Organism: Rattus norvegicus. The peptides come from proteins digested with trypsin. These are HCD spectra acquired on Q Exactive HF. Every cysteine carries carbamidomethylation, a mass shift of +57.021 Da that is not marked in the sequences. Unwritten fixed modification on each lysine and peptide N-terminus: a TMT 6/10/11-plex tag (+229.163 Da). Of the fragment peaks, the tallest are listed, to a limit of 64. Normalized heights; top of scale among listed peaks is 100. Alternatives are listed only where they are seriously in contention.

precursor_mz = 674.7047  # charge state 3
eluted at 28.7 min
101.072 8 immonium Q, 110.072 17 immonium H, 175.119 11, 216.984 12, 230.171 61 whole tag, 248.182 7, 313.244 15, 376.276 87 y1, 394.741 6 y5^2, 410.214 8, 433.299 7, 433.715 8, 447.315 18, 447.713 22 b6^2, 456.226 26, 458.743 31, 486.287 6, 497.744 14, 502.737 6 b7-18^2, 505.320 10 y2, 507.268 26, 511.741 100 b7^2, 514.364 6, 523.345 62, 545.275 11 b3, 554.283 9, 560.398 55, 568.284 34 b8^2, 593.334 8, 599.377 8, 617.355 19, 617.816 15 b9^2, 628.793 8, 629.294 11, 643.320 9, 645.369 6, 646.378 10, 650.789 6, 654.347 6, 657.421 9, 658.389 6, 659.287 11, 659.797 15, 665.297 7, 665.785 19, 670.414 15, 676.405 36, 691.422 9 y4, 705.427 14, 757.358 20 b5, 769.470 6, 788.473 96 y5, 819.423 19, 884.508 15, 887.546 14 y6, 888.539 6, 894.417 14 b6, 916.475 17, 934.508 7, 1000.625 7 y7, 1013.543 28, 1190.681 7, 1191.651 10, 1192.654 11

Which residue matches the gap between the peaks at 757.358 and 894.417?
A residue mass of 137.059, that of histidine (H), matches the observed gap of 137.059.

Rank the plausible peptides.
EGEPDHQIVPSVEK
Conf.: 0.99
Not ruled out: -